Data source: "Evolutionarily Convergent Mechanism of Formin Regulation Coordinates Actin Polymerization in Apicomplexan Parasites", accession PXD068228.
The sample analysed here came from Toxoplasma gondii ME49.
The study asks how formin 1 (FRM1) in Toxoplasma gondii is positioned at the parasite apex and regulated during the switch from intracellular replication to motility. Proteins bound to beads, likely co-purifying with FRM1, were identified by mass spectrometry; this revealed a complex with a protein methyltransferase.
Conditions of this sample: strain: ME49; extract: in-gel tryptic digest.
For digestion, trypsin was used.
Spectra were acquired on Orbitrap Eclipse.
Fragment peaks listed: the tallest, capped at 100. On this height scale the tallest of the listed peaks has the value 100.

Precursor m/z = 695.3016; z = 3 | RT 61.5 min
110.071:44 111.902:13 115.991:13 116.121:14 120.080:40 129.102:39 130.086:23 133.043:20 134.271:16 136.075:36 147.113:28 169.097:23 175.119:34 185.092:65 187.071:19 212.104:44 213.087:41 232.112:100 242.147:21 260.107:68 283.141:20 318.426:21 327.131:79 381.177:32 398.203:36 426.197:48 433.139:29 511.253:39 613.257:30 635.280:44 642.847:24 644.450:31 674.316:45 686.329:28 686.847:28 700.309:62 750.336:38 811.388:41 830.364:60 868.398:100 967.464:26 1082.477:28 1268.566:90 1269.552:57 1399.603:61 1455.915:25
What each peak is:
147.113  y1+ +K
511.253  y5+
674.316  y6+ +Y
811.388  y7+ +H
868.398  y8+ +G
967.464  y9+ +V
1082.477  y10+ +D
1268.566  y12+ +GE
1399.603  y13+ +M
700.309  y13++
213.087  b2+ +DP
327.131  b3+ +N
426.197  b4+ +V
129.102  y1-H2O+
130.086  y1-NH3+
185.092  a2+
398.203  a4+
187.071  internal GE
212.104  internal PN
232.112  internal VC[Carbamidomethyl]-CO
260.107  internal VC[Carbamidomethyl]
433.139  internal MGED
110.071  Imm-H
133.043  Imm-C(cam)
136.075  Imm-Y
Candidate: DPNVC[Carbamidomethyl]VMGEDVGHYGGSYK, secure, 99%
Mods: carbamidomethylation on C5
Elemental formula: C88H130N24O31S2
Calculated monoisotopic mass: 2082.8775 Da
Precursor mass error: +2.6 ppm
Matched intensity: 66%
Bond coverage: 12 of 18
Source protein: Pyruvate dehydrogenase complex subunit PD-HE1Beta (PDHE1B, S8EYR0)
Protein's organism: Toxoplasma gondii
Neutral mass: 2082.883 Da
Order taken from the database: D1-P2, C5-V6, G8-E9, G15-Y18